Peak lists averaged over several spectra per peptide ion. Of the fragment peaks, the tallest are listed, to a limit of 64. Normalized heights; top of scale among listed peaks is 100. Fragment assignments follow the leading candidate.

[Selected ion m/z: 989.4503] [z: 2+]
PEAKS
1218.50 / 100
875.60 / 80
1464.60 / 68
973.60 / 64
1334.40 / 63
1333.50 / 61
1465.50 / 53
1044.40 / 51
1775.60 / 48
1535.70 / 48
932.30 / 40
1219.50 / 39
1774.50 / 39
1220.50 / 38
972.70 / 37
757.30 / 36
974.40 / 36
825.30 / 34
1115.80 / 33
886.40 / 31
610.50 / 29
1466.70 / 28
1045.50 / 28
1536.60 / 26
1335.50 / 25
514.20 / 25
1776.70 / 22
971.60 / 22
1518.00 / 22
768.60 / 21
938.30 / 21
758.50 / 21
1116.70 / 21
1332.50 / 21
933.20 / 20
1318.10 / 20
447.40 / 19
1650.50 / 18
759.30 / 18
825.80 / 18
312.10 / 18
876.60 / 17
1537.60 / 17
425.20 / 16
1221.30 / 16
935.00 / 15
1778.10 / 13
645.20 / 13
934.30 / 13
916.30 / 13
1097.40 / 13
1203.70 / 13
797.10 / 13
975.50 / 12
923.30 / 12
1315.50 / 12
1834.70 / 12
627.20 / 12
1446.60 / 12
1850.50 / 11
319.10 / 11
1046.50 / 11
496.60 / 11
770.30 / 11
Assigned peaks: 1218.50 (y11) | 875.60 (y16++) | 1464.60 (y13) | 973.60 (y8) | 1334.40 (y12 M+1) | 1333.50 (y12) | 1465.50 (y13 M+1) | 1044.40 (y9) | 1775.60 (b16 M+1) | 1535.70 (y14) | 932.30 (y17++) | 1219.50 (y11 M+1) | 1774.50 (b16) | 757.30 (y6) | 974.40 (y8 M+1) | 825.30 (y15++) | 1115.80 (y10) | 886.40 (y7) | 610.50 (y5) | 1045.50 (y9 M+1) | 1536.60 (y14 M+1) | 514.20 (b5) | 768.60 (y14++) | 1116.70 (y10 M+1) | 447.40 (y4) | 312.10 (b3-H2O) | 425.20 (b4-H2O) | 645.20 (b6) | 916.30 (b9-H2O or b17++) | 1097.40 (y10-H2O) | 1315.50 (y12-H2O) | 627.20 (b6-H2O) | 1446.60 (y13-H2O) | 319.10 (y3)
Sequence: DITLAMDCAASEFYKDGK 99%
PTMs: none; Molecular formula: C85H132N20O30S2; Share of listed intensity explained: 69%; Protein's organism: Escherichia coli; Residues whose order the peaks leave open: G17-K18

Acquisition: The sample analysed here came from Escherichia coli. These are CID spectra. Fragment masses are of low resolution, good to about 0.5 m/z.